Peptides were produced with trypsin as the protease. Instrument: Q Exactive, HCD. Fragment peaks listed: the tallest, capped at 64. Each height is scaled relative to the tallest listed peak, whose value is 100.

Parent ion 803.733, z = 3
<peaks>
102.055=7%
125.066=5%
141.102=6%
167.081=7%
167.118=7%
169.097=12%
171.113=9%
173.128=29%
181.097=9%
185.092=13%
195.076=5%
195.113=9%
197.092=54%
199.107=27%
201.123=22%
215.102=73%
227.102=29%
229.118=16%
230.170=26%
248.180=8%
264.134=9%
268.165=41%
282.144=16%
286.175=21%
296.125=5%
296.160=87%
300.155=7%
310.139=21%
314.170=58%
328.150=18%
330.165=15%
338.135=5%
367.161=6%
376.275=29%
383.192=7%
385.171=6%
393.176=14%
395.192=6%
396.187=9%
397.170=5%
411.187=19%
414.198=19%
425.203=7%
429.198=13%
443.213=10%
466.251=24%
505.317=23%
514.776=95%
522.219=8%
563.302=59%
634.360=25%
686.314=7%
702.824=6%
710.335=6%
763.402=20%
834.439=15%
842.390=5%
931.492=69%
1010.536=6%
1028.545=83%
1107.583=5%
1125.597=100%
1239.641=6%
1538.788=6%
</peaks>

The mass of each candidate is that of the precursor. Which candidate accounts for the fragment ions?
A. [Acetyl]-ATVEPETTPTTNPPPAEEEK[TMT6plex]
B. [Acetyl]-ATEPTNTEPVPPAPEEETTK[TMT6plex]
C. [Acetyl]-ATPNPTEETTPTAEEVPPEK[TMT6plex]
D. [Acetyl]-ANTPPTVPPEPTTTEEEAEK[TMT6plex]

Answer A: [Acetyl]-ATVEPETTPTTNPPPAEEEK[TMT6plex]. b and y ions that find a matching peak: 16 for A, 2 for B, 3 for C and 3 for D.

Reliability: near certain
Annotation:
  376.275 y1
  505.317 y2
  634.360 y3
  763.402 y4
  834.439 y5
  931.492 y6
  466.251 y6(2+)
  1028.545 y7
  514.776 y7(2+)
  1125.597 y8
  563.302 y8(2+)
  1239.641 y9
  1538.788 y12
  215.102 b2
  314.170 b3
  443.213 b4
  1010.536 y7-H2O
  1107.583 y8-H2O
  197.092 b2-H2O
  296.160 b3-H2O
  425.203 b4-H2O
  286.175 a3
  141.102 internal PA-CO
  167.118 internal PP-CO
  169.097 internal PA
  171.113 internal TP-CO
  173.128 internal TV-CO
  181.097 internal TP-H2O
  195.113 internal PP
  199.107 internal TP
  201.123 internal TV
  227.102 internal EP
  229.118 internal VE
  282.144 internal TTP-H2O
  300.155 internal TTP
  310.139 internal PET-H2O
  328.150 internal PET
  330.165 internal TVE
  395.192 internal PPAE
  414.198 internal PTTN
  429.198 internal PETT
  102.055 imm. E
  230.170 tag ion